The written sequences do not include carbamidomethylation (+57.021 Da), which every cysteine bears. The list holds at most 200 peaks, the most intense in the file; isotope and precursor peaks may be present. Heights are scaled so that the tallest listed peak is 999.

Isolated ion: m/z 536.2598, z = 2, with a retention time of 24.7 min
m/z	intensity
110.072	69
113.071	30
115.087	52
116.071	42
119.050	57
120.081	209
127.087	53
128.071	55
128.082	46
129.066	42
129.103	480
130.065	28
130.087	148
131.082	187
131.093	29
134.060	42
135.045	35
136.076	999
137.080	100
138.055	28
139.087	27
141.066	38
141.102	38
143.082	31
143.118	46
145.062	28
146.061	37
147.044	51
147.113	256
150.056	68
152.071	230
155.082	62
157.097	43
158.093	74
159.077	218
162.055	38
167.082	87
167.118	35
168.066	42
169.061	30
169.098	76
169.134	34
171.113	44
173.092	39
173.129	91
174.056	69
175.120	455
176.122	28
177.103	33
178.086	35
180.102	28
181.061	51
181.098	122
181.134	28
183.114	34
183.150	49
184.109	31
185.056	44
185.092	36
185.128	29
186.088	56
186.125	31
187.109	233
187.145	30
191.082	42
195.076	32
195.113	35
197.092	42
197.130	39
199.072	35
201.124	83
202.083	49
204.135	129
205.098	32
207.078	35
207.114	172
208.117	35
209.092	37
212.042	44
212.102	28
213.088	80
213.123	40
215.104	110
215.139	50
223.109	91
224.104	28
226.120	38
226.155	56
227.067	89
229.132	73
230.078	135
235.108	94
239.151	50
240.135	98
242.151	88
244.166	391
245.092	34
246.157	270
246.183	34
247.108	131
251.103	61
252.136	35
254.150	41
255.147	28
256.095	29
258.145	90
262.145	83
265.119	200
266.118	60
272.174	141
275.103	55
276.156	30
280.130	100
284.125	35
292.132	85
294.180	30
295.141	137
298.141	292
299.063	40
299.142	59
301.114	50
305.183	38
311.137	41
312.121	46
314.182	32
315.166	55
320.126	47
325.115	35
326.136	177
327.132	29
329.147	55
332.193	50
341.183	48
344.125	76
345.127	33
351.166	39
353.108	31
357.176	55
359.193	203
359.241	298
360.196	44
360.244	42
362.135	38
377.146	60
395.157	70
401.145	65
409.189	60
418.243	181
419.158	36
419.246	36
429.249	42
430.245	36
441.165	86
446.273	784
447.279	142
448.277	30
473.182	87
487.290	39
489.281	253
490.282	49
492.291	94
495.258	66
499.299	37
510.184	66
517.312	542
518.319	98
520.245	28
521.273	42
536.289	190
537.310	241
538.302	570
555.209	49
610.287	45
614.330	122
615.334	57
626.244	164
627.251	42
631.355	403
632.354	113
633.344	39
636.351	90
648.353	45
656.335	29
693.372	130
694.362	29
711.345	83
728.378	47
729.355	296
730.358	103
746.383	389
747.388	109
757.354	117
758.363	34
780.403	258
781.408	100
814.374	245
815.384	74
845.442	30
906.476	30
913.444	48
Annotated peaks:
y1 +R	175.120
y2 +A	246.157
y3 +L	359.241
y4 +S	446.273
y5 +A	517.312
y6 +N	631.355
y7 +D	746.383
b2 +Q[Ammonia-loss]D	227.067
b3 +V	326.136
b4 +D	441.165
b5 +N	555.209
b6 +A	626.244
y1-NH3	158.093
y2-NH3	229.132
y4-NH3	429.249
y5-H2O	499.299
y6-NH3	614.330
y7-H2O	728.378
y7-NH3	729.355
a2	199.072
a3	298.141
internal DNA	301.114
internal VDN	329.147
y1 isotope	176.122
a3 isotope	299.142
y3 isotope	360.244
y4 isotope	447.279
y4 2nd isotope	448.277
y5 isotope	518.319
y6-NH3 isotope	615.334
b6 isotope	627.251
y6 isotope	632.354
y7-NH3 isotope	730.358
y7 isotope	747.388
Assignment: Q[Ammonia-loss]DVDNASLAR
Match confidence: moderate, 70%
Also possible: something unlisted, very low, 30%

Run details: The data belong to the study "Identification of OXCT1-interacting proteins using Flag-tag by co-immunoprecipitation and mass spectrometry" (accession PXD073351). The specimen is from Homo sapiens. Flag immunoprecipitation from Huh7 cells, Flag peptide elution, SDS-PAGE with Coomassie staining, band excision, TCEP reduction, iodoacetamide alkylation, in-gel trypsin digestion; LC-MS/MS on Q Exactive HF-X. Sample details: strain: Huh7; material: cells; extract: Flag immunoprecipitate, in-gel trypsin digest. Digestion enzyme: trypsin. Spectra from Q Exactive HF-X, fragmentation method HCD.